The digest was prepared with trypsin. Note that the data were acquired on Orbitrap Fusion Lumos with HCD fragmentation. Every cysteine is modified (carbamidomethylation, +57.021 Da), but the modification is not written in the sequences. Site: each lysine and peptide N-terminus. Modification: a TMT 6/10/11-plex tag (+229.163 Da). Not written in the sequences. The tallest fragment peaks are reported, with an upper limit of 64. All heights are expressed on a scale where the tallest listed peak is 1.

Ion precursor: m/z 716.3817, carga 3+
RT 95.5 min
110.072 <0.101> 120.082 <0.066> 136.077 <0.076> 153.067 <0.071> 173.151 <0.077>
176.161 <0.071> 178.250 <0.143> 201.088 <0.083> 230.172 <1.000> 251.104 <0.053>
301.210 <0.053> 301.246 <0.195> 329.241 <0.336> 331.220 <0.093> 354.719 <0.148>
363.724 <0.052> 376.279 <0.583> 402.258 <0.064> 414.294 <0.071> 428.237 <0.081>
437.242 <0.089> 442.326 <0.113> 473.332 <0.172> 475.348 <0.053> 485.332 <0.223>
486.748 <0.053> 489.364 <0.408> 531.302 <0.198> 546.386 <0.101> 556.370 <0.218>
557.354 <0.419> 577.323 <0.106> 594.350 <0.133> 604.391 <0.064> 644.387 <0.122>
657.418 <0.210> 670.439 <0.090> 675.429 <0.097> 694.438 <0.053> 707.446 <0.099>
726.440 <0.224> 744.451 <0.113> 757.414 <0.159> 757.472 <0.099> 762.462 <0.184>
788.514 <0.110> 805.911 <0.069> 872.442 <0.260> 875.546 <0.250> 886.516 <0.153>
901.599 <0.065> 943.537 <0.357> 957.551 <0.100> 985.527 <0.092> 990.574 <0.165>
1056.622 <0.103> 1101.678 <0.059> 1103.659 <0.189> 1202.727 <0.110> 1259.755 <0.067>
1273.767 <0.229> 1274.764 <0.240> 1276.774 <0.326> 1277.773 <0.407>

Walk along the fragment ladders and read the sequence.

The precursor m/z of 716.3817 at charge 3+ translates to a neutral mass of 2146.123 Da.

y series, C-terminal residue first, counted from water plus a proton (19.018):
y1 376.279: +357.261 = K(+229.16)
y ion 594.350: +218.071 = maybe A + M(+15.99), or M + S; order not shown
y ion 757.414: +163.064 = Y
y ion 872.442: +115.028 = D
y ion 985.527: +113.085 = L/I
What is left from the last y ion to MH+: 1161.60 = a gap of unknown composition

b ions, from the N-terminus, starting at a proton (1.007):
b1 301.210: +300.203 = A with the terminal +229.16
b2 414.294: +113.084 = L/I
b3 485.332: +71.038 = A
b4 556.370: +71.038 = A
b5 657.418: +101.048 = T
b6 744.451: +87.033 = S

Across the two ladders, b 744.451 to the complement of y 985.527: 418.16 = a gap of unknown composition

These singly charged ions give only part of the sequence: ALAATS{418.16}LDY{218.071}K. L = Leu or Ile.

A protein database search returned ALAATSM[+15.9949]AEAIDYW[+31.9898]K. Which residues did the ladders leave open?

M[+15.9949]AEA weighs 418.152, for the gap of 418.16.
W[+31.9898] weighs 218.069, for the gap of 218.071.
Peptide mass: 2146.102 Da (calculated).

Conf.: 90%
Peak assignments: 376.279 y1, 594.350 y2, 757.414 y3, 872.442 y4, 985.527 y5, 301.210 b1, 414.294 b2, 485.332 b3, 556.370 b4, 657.418 b5, 744.451 b6, 577.323 y2-17, 726.440 b6-18, 136.077 immonium Y, 230.172 tag ion